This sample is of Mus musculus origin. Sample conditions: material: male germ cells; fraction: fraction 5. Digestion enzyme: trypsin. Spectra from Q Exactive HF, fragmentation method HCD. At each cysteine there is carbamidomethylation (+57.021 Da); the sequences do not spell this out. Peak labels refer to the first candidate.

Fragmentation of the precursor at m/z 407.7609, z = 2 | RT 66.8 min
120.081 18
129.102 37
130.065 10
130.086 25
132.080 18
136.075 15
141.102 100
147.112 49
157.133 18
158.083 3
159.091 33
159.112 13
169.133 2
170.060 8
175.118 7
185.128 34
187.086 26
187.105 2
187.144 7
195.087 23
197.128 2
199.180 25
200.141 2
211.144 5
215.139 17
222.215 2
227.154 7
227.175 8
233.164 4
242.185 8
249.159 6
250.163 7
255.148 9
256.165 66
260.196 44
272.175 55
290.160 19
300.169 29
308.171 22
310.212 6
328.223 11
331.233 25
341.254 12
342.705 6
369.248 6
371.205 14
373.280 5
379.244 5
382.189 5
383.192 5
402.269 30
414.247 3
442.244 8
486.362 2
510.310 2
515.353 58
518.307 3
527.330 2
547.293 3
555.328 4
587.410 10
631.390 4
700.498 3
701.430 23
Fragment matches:
- y1, 147.112
- y2, 260.196
- y3, 331.233
- y4, 402.269
- y5, 515.353
- y6, 701.430
- b2, 300.169
- b5, 555.328
- y1-H2O, 129.102
- y1-NH3, 130.086
- y2-H2O, 242.185
- y6-NH3^2+, 342.705
- a2, 272.175
- a5, 527.330
- internal LAA, 256.165
- internal LAAL, 369.248
- internal WLA, 371.205
- internal WLAA, 442.244
- immonium W, 159.091
Match: LWLAALK
Probability: 99%
Also possible: -
Explained intensity: 50% | Cleavages seen: 6 of 6 | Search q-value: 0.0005